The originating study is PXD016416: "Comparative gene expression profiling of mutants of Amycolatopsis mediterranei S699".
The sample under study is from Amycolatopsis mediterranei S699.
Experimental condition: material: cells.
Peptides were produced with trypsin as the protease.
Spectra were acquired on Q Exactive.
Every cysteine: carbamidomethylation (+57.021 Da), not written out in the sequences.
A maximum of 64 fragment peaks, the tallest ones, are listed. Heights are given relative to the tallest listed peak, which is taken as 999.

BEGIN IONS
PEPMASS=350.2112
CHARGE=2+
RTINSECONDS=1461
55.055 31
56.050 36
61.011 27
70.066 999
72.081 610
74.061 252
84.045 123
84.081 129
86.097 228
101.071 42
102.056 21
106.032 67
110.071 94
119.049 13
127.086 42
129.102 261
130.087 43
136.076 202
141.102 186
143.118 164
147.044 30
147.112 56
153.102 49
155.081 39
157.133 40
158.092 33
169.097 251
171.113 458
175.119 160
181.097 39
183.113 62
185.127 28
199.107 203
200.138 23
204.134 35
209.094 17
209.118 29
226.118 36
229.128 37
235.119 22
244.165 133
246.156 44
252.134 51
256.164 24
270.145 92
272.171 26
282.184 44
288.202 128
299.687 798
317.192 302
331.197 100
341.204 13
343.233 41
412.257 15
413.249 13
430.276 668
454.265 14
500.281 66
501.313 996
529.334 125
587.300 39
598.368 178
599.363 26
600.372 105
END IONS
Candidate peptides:
1. TPALAAR (99%)
Mods: none | Explained intensity: 66% | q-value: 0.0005 | Measured neutral mass: 698.408 Da
Peak identities:
| m/z | ion |
|---|---|
| 175.119 | y1 |
| 246.156 | y2 |
| 317.192 | y3 |
| 430.276 | y4 |
| 501.313 | y5 |
| 598.368 | y6 |
| 299.687 | y6++ |
| 199.107 | b2 |
| 270.145 | b3 |
| 454.265 | b5 |
| 158.092 | y1-NH3 |
| 229.128 | y2-NH3 |
| 413.249 | y4-NH3 |
| 181.097 | b2-H2O |
| 252.134 | b3-H2O |
| 74.061 | a1 |
| 171.113 | a2 |
| 341.204 | precursor-H2O++ |
| 141.102 | int(PA-CO) |
| 157.133 | int(AL-CO) |
| 169.097 | int(PA) |
| 185.127 | int(AL) |
| 256.164 | int(ALA) |
| 70.066 | imm(P) |
| 86.097 | imm(L/I) |